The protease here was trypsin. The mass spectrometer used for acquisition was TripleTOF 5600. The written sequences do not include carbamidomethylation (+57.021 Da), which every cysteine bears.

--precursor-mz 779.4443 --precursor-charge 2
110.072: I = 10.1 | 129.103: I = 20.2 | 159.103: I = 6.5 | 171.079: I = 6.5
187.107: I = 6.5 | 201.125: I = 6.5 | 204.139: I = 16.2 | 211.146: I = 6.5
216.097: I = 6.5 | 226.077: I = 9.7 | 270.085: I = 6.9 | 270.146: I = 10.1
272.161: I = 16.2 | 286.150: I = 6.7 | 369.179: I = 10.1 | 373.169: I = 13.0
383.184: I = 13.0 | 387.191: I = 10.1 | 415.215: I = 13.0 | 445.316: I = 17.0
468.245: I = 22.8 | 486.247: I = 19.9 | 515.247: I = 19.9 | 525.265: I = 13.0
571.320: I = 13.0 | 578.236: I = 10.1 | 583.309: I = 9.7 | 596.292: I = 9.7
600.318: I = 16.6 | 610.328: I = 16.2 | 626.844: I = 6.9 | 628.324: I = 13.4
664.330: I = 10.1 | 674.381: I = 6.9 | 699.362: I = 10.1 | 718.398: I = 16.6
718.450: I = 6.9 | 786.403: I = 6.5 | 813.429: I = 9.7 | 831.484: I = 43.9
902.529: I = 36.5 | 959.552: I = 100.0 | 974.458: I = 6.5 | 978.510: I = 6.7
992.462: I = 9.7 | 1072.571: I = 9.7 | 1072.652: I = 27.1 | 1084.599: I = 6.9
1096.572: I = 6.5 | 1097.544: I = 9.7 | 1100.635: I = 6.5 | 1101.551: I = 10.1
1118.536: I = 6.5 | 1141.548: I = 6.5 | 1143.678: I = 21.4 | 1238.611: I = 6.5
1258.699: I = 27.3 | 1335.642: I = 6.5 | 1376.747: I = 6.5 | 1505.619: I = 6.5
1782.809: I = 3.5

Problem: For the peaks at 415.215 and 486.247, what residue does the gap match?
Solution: gap=71.032; residue=alanine (A); residue mass=71.037

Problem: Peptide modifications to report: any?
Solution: No reportable modification.

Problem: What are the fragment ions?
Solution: {"y1-H2O+": 129.103, "y2-NH3+": 187.107, "b2+": 201.125, "int(LTG)": 272.161, "int(SVDA)": 373.169, "b4+": 415.215, "y4+": 445.316, "b5-H2O+": 468.245, "b5+": 486.247, "y7+": 718.398, "y8+": 831.484, "y9+": 902.529, "y10+": 959.552, "y11+": 1072.652, "y12+": 1143.678, "y13+": 1258.699}

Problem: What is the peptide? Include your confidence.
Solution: LSVDALGALTGDLKGK, 99%

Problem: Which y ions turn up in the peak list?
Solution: y4, y7, y8, y9, y10, y11, y12 and y13.

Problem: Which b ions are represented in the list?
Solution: b2, b4 and b5.

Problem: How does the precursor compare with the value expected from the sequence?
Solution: The calculated m/z is 779.4460, so the error is -2.1 ppm.

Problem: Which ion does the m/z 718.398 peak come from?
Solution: m/z 718.398 is identified as y7+, representing the last 7 residues (TGDLKGK), charge 1+.